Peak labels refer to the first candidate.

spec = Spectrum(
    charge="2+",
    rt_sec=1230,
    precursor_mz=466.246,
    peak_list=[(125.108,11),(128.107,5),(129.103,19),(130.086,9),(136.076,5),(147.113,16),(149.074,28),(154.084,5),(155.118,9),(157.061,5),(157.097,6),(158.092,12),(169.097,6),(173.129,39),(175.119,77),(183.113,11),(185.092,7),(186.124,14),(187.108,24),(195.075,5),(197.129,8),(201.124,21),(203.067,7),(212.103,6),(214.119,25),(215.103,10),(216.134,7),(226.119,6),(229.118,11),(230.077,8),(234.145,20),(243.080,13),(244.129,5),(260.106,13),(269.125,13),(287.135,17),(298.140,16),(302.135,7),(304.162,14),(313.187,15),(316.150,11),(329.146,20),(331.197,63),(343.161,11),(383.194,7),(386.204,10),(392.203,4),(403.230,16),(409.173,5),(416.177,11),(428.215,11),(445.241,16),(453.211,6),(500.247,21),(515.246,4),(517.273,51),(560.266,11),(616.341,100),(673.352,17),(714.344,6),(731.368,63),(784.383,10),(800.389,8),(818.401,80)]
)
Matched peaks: y1 +R = 175.119, y2 +E = 304.162, y3 +V = 403.230, y4 +N = 517.273, y5 +V = 616.341, y6 +D = 731.368, y7 +S = 818.401, b2 +LS = 201.124, b3 +D = 316.150, y1-NH3 = 158.092, y2-NH3 = 287.135, y3-NH3 = 386.204, y4-NH3 = 500.247, y6-NH3 = 714.344, y7-H2O = 800.389, b2-H2O = 183.113, b3-H2O = 298.140, a2 = 173.129, internal VN-CO = 186.124, internal DV-CO = 187.108, internal SD = 203.067, internal VN = 214.119, internal DV = 215.103, internal VE = 229.118, internal SDV = 302.135, internal VNV = 313.187, internal DVN = 329.146, internal NVE = 343.161, internal SDVN = 416.177, internal DVNV = 428.215
Likeliest peptide: LSDVNVER
Confidence: 99%
Formula: C38H66N12O15
Calculated mass: 930.4771 Da
Intensity explained: 66%
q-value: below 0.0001
Order not shown by the fragments: none
Apparently also in the isolation window: MQLDNPSK (2+, m/z 466.73): y1 = 147.113, y2 = 234.145, b2 = 260.106, y3 = 331.197, y4 = 445.241, y5 = 560.266, y6 = 673.352

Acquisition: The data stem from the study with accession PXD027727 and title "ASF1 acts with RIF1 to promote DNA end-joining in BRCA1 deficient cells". The sample was prepared from Homo sapiens. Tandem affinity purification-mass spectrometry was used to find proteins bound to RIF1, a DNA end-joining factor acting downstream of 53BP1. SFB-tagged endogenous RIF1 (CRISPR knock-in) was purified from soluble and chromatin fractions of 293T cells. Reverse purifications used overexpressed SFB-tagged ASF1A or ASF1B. Sample details: strain: HEK293T; material: cells; genotype: overexpression of SFB-tagged ASF1A; treatment: bait: SFB-ASF1A; extract: tandem affinity purification. Protease used: trypsin. The mass spectrometer used was Q Exactive HF, with HCD as the fragmentation method.